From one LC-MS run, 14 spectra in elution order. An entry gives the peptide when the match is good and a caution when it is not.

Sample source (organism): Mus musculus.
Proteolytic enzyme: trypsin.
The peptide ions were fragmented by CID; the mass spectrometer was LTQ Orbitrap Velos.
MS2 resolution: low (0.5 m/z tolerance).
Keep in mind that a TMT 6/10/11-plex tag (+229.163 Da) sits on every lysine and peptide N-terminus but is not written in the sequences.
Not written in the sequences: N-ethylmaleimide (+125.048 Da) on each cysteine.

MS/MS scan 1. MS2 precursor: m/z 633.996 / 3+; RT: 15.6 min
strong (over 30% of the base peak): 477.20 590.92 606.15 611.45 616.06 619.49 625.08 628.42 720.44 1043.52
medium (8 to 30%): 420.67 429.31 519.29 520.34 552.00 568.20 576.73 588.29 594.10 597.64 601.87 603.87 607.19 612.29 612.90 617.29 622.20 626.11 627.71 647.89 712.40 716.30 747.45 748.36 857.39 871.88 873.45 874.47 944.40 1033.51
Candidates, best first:
- TQEQCVHNETK: confident
Explained intensity: 34%
Bonds covered: 7 of 10
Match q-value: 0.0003
Assignments: y_5++ (429.31); y_2+ (477.20); b_3+ (588.29); b_7++ (590.92); y_3+ (606.15); y_3+ iso1 (607.19); b_8++ or y_8-H2O++ (647.89); b_9++ or y_9-H2O++ (712.40); b_4+ (716.30); y_4+ (720.44); y_5+ (857.39); b_5+ (944.40); b_6+ (1043.52)

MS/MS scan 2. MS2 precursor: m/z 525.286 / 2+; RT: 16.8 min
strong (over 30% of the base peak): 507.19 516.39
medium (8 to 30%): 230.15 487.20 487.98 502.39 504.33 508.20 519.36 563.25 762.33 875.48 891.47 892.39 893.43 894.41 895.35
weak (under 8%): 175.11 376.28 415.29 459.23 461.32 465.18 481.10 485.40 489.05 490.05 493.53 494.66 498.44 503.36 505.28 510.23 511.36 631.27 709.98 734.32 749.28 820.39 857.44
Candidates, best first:
- AGEGSMLR: probable
Explained intensity: 46%
Bonds covered: 5 of 7
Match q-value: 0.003
Protein's organism: Mus musculus
Assignments: y_1+ (175.11); a_3+ (459.23); b_3+ (487.20); parent-H2O++ (516.39); y_5+ (563.25); b_5+ (631.27); a_6+ (734.32); y_7+ (749.28); b_6+ (762.33); b_7-H2O+ (857.44); b_7+ (875.48)

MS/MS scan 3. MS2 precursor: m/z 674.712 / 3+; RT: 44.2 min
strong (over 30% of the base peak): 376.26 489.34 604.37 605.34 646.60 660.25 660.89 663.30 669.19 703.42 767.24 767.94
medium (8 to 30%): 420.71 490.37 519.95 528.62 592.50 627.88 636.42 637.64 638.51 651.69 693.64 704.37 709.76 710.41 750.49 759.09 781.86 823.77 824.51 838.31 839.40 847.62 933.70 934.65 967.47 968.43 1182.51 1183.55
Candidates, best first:
- VLCPAETNHVDIK: confident
Explained intensity: 52%
Bonds covered: 7 of 12
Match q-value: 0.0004
Protein's organism: Mus musculus
Assignments: y_1+ (376.26); y_5++ (420.71); y_2+ (489.34); y_2+ iso1 (490.37); y_7++ (528.62); y_3+ (604.37); y_3+ iso1 (605.34); b_9++ (660.25); y_4+ (703.42); y_4+ iso1 (704.37); b_10++ (709.76); b_11++ (767.24); y_11-H2O++ (781.86); b_12++ (823.77); b_5+ or y_12-H2O++ (838.31); y_12++ (847.62); b_6+ (967.47); b_6+ iso1 (968.43); b_8+ (1182.51)

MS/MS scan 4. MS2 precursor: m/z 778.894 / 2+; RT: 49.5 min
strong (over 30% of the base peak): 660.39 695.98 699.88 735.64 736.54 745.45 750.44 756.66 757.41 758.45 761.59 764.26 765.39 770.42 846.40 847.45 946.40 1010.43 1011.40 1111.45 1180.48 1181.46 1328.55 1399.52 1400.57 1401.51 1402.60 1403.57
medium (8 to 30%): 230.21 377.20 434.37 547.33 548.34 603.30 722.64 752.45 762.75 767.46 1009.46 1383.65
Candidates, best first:
- FGLCAYTSQGR: confident
Explained intensity: 22%
Bonds covered: 5 of 10
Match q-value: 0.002
Protein's organism: Mus musculus
Assignments: b_1+ (377.20); b_2+ (434.37); b_3+ (547.33); y_5+ (548.34); b_4-H2O+ (757.41); b_4-H2O+ iso1 (758.45); b_5+ (846.40); b_6+ (1009.46); y_8+ (1010.43); y_8+ iso1 (1011.40); y_10+ (1180.48)

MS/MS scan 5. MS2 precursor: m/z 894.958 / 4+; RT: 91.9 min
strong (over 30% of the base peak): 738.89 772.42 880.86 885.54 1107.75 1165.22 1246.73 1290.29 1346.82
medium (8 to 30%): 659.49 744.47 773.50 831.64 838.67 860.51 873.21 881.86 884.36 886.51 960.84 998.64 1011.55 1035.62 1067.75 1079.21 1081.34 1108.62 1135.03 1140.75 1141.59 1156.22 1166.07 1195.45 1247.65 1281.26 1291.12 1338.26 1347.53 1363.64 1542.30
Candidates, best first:
- LSDGGLLLSYDGSSYTTYMKEEVDRYR: probable
Explained intensity: 71%
Bonds covered: 10 of 26
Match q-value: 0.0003
Protein's organism: Mus musculus
Assignments: b_5+ (659.49); y_16+++ (738.89); a_6+ (744.47); b_6+ (772.42); b_6+ iso1 (773.50); y_18+++ (831.64); b_7+ (885.54); b_7+ iso1 (886.51); b_8+ (998.64); y_14++ (1035.62); b_9-H2O+ (1067.75); y_15++ or y_26+++ (1079.21); y_16++ (1107.75); b_26+++ (1135.03); y_17-H2O++ (1156.22); y_17++ (1165.22); y_18++ (1246.73); y_19-H2O++ (1281.26); y_19++ (1290.29); y_20++ (1346.82); b_11+ (1363.64); b_24++ (1542.30)

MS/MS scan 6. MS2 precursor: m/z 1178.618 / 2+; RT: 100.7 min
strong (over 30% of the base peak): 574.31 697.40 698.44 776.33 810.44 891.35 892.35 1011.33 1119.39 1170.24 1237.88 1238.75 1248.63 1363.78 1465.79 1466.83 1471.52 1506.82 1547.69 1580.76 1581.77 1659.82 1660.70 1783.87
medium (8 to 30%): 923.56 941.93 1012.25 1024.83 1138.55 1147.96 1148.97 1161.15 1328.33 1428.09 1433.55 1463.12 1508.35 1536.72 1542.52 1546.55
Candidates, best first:
- DNDSDDVESNLLLPAGIALR: probable
Explained intensity: 42%
Bonds covered: 7 of 19
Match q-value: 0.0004
Protein's organism: Mus musculus
Assignments: b_3+ (574.31); y_7+ (697.40); y_7+ iso1 (698.44); b_5+ (776.33); y_8+ (810.44); b_6+ (891.35); b_6+ iso1 (892.35); y_9+ (923.56); b_8+ (1119.39); y_12+ (1237.88); y_12+ iso1 (1238.75); b_11+ (1433.55); y_14+ (1465.79); b_12+ (1546.55); y_15+ (1580.76); b_13+ (1659.82)

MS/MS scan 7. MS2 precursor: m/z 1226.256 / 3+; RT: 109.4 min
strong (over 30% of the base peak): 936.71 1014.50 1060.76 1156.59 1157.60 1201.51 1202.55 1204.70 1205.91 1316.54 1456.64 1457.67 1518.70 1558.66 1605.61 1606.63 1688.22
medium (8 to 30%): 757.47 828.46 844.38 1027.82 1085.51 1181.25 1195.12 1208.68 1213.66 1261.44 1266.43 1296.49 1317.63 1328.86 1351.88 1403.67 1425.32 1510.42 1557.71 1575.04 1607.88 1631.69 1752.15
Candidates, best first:
- VAQTQAGEAAGGWTGQESLSDSDPEMWELLQR: probable
Explained intensity: 81%
Bonds covered: 20 of 31
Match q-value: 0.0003
Protein's organism: Mus musculus
Assignments: b_5+ (757.47); b_6+ (828.46); y_6+ (844.38); b_17++ (936.71); b_8+ (1014.50); y_18++ (1060.76); b_9+ (1085.51); b_10+ (1156.59); b_10+ iso1 (1157.60); b_22++ (1181.25); y_20-H2O++ (1195.12); y_9+ (1201.51); b_11+ (1213.66); y_22++ (1261.44); y_23++ (1296.49); y_10+ (1316.54); y_10+ iso1 (1317.63); b_25++ (1351.88); y_11+ (1403.67); y_26++ (1425.32); b_13+ (1456.64); b_13+ iso1 (1457.67); b_27++ (1510.42); y_12+ (1518.70); b_14+ (1557.71); b_14+ iso1 (1558.66); y_29++ or b_28++ (1575.04); y_13+ (1605.61); y_13+ iso1 (1606.63); b_29++ (1631.69); b_30++ (1688.22); b_31++ (1752.15)

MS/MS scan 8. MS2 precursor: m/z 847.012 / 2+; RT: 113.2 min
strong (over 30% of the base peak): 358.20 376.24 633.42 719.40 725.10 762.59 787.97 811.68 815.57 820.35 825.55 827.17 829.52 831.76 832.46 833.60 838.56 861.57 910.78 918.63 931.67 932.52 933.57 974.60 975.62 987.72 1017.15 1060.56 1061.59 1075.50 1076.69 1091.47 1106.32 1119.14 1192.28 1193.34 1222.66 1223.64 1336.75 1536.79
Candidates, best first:
- QLFTLVEWAK: confident
Explained intensity: 26%
Bonds covered: 8 of 9
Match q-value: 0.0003
Assignments: b_1+ (358.20); y_1+ (376.24); y_3+ (633.42); b_4+ (719.40); b_5+ (832.46); y_5+ (861.57); b_6+ (931.67); y_6+ (974.60); b_7+ (1060.56); y_7+ (1075.50); y_8+ (1222.66)

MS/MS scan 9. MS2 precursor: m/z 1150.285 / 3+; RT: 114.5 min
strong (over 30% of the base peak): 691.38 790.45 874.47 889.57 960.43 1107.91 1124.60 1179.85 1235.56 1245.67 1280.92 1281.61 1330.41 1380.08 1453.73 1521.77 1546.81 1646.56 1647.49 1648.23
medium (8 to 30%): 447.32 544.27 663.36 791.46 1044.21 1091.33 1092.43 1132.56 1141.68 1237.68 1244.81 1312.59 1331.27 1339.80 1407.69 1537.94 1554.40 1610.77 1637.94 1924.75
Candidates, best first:
- QGEFVVAMGSPFALQNTITSGIVSSAQRPAR: probable
Explained intensity: 50%
Bonds covered: 9 of 30
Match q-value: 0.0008
Protein's organism: Mus musculus
Assignments: b_3+ (544.27); a_4+ (663.36); b_4+ (691.38); b_5+ (790.45); b_5+ iso1 (791.46); b_6+ (889.57); b_7+ (960.43); b_8+ (1091.33); y_21++ (1107.91); y_11+ (1141.68); y_23++ (1179.85); b_10+ (1235.56); y_25++ (1280.92); y_13-NH3+ (1312.59); y_26++ (1330.41); y_27++ (1380.08); y_28++ (1453.73); b_30++ (1637.94)

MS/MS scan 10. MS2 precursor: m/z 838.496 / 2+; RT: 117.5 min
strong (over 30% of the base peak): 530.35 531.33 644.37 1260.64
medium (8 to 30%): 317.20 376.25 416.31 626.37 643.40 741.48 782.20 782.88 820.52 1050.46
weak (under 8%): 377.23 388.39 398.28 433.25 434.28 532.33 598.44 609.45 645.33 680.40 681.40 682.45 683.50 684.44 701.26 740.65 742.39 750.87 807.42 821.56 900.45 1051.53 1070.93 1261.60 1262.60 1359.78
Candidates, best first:
- SVPLPPLILNCR: probable
Explained intensity: 28%
Bonds covered: 4 of 11
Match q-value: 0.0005
Protein's organism: Mus musculus
Assignments: b_1+ (317.20); a_2+ (388.39); b_2-H2O+ (398.28); b_2+ (416.31); a_4+ (598.44); b_4+ (626.37); y_11++ (680.40); b_6+ (820.52); b_6+ iso1 (821.56); y_8+ (1050.46); y_8+ iso1 (1051.53); y_10+ (1260.64); y_10+ iso1 (1261.60); y_11+ (1359.78)

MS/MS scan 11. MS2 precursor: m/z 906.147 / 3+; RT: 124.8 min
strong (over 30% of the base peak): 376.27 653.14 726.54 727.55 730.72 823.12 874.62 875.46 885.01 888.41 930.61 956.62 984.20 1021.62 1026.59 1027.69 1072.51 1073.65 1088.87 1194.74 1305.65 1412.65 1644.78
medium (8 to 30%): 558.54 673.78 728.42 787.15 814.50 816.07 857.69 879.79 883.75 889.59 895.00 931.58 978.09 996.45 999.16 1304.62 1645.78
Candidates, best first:
- DLVAQTSQPDQPNYGFPLDLLR: possible
Assignments: y_11++ (653.14); y_6+ (726.54); y_6+ iso1 (727.55); y_14++ (823.12); b_14-H2O++ (885.01); y_16++ or y_8+ (930.61); b_16++ (996.45); b_8+ (1072.51); b_8+ iso1 (1073.65); y_11+ (1304.62); b_11+ (1412.65); y_14+ (1644.78); y_14+ iso1 (1645.78)

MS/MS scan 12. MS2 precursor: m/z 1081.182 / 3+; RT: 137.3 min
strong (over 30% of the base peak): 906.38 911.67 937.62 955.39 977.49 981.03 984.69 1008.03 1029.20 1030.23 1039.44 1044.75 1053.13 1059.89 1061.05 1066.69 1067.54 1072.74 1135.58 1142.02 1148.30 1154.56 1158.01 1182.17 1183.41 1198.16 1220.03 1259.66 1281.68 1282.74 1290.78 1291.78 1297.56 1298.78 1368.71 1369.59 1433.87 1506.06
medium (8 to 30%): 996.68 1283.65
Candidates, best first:
- ASEDPLLNLVSPLDCEVDAQEGDNMGR: possible
Assignments: y_8+ (906.38); y_16++ (937.62); b_7+ (955.39); y_9+ (977.49); y_17++ (981.03); b_10+ (1281.68); b_11+ (1368.71); b_11+ iso1 (1369.59); b_25++ (1506.06)

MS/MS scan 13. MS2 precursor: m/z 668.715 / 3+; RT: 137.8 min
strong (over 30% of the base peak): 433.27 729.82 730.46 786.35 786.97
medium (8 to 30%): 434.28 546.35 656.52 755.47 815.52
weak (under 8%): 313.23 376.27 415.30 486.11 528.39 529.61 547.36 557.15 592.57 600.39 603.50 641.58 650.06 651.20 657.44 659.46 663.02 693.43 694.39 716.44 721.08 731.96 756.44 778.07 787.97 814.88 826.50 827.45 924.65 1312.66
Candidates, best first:
- ELLAVACEQFLGK: confident
Explained intensity: 46%
Bonds covered: 6 of 12
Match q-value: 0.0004
Protein's organism: Mus musculus
Assignments: y_1+ (376.27); y_2-H2O+ (415.30); y_2+ (433.27); y_2+ iso1 (434.28); y_3-H2O+ (528.39); y_3+ (546.35); y_3+ iso1 (547.36); b_9++ or b_4+ (656.52); y_4+ (693.43); y_4+ iso1 (694.39); b_10++ (729.82); b_5+ (755.47); b_5+ iso1 (756.44); b_11++ (786.35); b_6+ (826.50); b_6+ iso1 (827.45)

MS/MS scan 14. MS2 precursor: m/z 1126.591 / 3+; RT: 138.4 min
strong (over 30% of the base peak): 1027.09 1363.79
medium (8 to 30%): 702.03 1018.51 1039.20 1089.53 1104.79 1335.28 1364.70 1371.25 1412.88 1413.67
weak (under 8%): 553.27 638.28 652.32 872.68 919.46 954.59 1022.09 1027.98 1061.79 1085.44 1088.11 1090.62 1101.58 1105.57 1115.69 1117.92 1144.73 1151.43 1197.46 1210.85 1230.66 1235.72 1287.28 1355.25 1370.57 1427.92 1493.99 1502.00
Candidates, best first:
- YMNPAIVAPDAFDIIDLSAGGQLTTDQRR: probable
Explained intensity: 22%
Bonds covered: 8 of 28
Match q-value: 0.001
Protein's organism: Mus musculus
Assignments: b_3+ (638.28); y_13++ (702.03); y_16++ (872.68); b_6+ (919.46); b_7+ (1018.51); y_19++ (1039.20); b_8+ (1089.53); b_8+ iso1 (1090.62); y_26++ (1370.57); y_27++ (1427.92)